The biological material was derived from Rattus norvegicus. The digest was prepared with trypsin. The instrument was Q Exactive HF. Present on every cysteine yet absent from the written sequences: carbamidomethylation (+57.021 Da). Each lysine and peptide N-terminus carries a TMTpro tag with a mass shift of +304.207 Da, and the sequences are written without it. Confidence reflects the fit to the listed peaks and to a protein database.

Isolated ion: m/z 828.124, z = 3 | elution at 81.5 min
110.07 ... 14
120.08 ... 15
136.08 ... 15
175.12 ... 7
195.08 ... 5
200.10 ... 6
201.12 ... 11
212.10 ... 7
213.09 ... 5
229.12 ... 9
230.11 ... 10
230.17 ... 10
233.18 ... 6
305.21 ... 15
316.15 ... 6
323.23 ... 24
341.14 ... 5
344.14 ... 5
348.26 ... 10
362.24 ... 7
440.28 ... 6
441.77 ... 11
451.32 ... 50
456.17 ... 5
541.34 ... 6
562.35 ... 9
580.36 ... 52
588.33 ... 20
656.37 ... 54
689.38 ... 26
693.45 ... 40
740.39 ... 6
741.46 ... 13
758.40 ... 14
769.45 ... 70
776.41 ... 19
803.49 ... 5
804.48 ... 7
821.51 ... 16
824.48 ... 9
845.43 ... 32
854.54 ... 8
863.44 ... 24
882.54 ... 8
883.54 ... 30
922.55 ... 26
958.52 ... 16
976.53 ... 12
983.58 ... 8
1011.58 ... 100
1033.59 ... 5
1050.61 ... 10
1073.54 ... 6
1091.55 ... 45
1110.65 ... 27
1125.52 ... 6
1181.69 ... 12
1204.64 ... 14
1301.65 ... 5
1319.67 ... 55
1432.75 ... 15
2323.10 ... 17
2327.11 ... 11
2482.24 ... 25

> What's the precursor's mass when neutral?
Neutral mass: 2481.350 Da; formula: (m/z − 1.00728) × 3.

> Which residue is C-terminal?
It is lysine (K).

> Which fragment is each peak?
[(451.32, "y1+"), (580.36, "y2+"), (693.45, "y3+"), (821.51, "y4+"), (922.55, "y5+"), (1050.61, "y6+"), (362.24, "b1+"), (588.33, "b3+"), (689.38, "b4+"), (776.41, "b5+"), (863.44, "b6+"), (976.53, "b7+"), (1091.55, "b8+"), (1204.64, "b9+"), (1319.67, "b10+"), (1432.75, "b11+"), (562.35, "y2-H2O+"), (803.49, "y4-H2O+"), (804.48, "y4-NH3+"), (1033.59, "y6-NH3+"), (758.40, "b5-H2O+"), (845.43, "b6-H2O+"), (958.52, "b7-H2O+"), (1073.54, "b8-H2O+"), (1301.65, "b10-H2O+"), (201.12, "internal-SL"), (212.10, "internal-QT-H2O"), (229.12, "internal-LD"), (230.11, "internal-QT"), (316.15, "internal-SLD"), (344.14, "internal-DLD"), (305.21, "whole tag")]

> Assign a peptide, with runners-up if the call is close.
GPETSSLDLDIQTQLEK, confident

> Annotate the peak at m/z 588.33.
What appears at m/z 588.33 is b3+, namely the first 3 residues (GPE), charge 1+.

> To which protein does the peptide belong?
PEX5-related protein (Pex5l, Q925N3), residues 136 to 152; it is shared, with other genes numbering 1.

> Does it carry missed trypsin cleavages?
It has none.

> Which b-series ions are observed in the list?
b1, b3, b4, b5, b6, b7, b8, b9, b10 and b11.